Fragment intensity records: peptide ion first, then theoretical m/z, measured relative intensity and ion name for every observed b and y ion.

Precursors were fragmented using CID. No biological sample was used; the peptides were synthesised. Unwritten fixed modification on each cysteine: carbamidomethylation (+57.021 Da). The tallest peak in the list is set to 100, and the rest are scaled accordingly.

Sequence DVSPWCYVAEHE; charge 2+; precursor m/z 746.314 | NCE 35
285.119(2.0) y2
302.135(4.0) b3
414.162(1.0) y3
485.199(10.0) y4
547.224(2.0) y8^2
584.267(3.0) y5
585.267(2.0) b5
595.750(89.0) y9^2
639.266(100.0) y10^2
672.788(2.0) b11^2
907.361(7.0) y7
908.361(4.0) b7
1007.429(7.0) b8
1078.466(2.0) b9
1093.441(3.0) y8
1190.494(17.0) y9
1207.509(1.0) b10
1277.526(11.0) y10

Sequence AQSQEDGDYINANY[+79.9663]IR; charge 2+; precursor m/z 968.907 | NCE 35
288.203(3.0) y2
415.194(1.0) b4
531.233(14.0) y3
544.236(5.0) b5
645.276(25.0) y4
659.263(8.0) b6
716.285(31.0) b7
761.814(2.0) y12^2
825.843(5.0) y13^2
830.356(100.0) y6
831.312(30.0) b8
869.359(34.0) y14^2
933.389(3.0) y15^2
943.440(36.0) y7
994.375(8.0) b9
1106.503(35.0) y8
1107.459(42.0) b10
1221.530(19.0) y9
1278.551(36.0) y10
1292.539(11.0) b12
1393.578(23.0) y11
1406.582(5.0) b13
1522.621(7.0) y12
1649.612(5.0) b14
1650.680(2.0) y13
1737.712(6.0) y14
1762.696(5.0) b15

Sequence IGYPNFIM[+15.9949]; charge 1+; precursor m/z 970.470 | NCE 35
426.206(2.0) y3
540.249(2.0) y4
545.272(4.0) b5
637.301(100.0) y5
692.340(32.0) b6
800.365(32.0) y6
805.424(74.0) b7
857.386(5.0) y7

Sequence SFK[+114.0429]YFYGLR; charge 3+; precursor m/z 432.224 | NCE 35
173.116(2.0) y3^2
175.119(3.0) y1
235.108(14.0) b2
239.126(1.0) b3^2
254.648(35.0) y4^2
288.203(11.0) y2
320.658(7.0) b4^2
328.182(24.0) y5^2
345.224(100.0) y3
394.192(53.0) b5^2
409.713(9.0) y6^2
475.724(36.0) b6^2
477.246(7.0) b3
504.235(7.0) b7^2
508.288(95.0) y4
530.782(56.0) y7^2
560.777(2.0) b8^2
604.317(3.0) y8^2
640.309(13.0) b4
655.356(10.0) y5
787.377(16.0) b5
818.420(1.0) y6

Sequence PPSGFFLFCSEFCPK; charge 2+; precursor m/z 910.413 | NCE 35
282.145(5.0) b3
339.166(6.0) b4
404.196(25.0) y3
486.235(19.0) b5
537.723(3.0) y8^2
551.265(39.0) y4
594.265(1.0) y9^2
633.303(32.0) b6
667.799(2.0) y10^2
680.307(12.0) y5
741.333(2.0) y11^2
746.387(50.0) b7
767.339(32.0) y6
769.844(2.0) y12^2
813.360(6.0) y13^2
861.886(79.0) y14^2
893.456(49.0) b8
927.370(52.0) y7
1053.486(18.0) b9
1074.438(100.0) y8
1140.518(7.0) b10
1187.522(61.0) y9
1269.561(46.0) b11
1334.591(50.0) y10
1416.629(23.0) b12
1481.659(9.0) y11
1538.681(14.0) y12
1576.660(40.0) b13
1625.713(17.0) y13
1722.766(9.0) y14